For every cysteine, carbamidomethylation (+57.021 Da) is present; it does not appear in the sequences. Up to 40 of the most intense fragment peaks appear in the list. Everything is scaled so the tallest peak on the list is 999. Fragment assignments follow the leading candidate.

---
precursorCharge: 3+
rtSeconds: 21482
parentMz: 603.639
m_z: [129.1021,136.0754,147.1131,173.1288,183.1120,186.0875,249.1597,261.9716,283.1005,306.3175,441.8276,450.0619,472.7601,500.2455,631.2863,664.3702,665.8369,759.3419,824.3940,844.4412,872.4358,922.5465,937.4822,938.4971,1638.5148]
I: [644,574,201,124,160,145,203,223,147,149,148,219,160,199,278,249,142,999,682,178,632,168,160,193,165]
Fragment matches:
  147.1131 y1
  664.3702 y6
  824.3940 y7
  937.4822 y8
  500.2455 b4
  631.2863 b5
  759.3419 b6
  872.4358 b7
  129.1021 y1-H2O
Possible peptides:
* RVDEMQILCEAGFIK, probability 99%
PTMs: only the fixed ones; Share of listed intensity explained: 57%; Backbone bonds with an ion: 7 of 14; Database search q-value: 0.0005; Source protein: Eukaryotic translation initiation factor 3 subunit L (TRIADDRAFT_63682, B3RPY6); Location: 129-143; Precursor neutral mass: 1807.895 Da; Residues the ladder does not order: R1-E4, E10-I14

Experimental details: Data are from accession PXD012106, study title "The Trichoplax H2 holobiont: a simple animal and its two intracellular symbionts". The material is from Trichoplax sp. H2. Sample details: material: whole animals. Enzyme used for proteolysis: trypsin. Instrument: Q Exactive; fragmentation: HCD.